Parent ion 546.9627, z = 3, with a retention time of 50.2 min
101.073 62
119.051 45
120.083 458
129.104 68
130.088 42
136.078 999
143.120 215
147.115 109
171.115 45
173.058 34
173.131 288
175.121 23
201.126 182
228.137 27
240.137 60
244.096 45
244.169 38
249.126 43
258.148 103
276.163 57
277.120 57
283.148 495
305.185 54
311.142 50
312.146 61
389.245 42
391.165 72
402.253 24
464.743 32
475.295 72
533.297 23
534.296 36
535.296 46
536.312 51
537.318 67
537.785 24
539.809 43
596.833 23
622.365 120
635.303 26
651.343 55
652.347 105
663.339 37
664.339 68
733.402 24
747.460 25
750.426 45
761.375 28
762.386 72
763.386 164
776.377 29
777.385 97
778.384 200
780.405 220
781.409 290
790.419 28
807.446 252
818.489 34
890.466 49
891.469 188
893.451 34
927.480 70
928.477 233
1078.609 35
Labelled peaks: [(136.078, "Y immonium"), (120.083, "F immonium"), (143.120, "a2"), (147.115, "y1"), (652.347, "y11-H2O 2+"), (391.165, "FEN internal"), (129.104, "y1-H2O"), (171.115, "b2"), (539.809, "y9 2+"), (130.088, "y1-NH3"), (244.169, "y2"), (1078.609, "y9"), (818.489, "y7"), (596.833, "y10 2+")]
Putative peptide: GIFENPYAFEVKPK (90%)
PTMs: none; Chemical formula: C79H115N17O21; Calculated monoisotopic mass: 1637.8453 Da; Precursor mass error: +12.8 ppm; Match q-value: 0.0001

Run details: Recorded for this sample: material: bacterial cells; medium: meat simulation medium; time: exponential growth phase. Cleaved with trypsin. Spectra were recorded on Q Exactive HF-X using HCD fragmentation.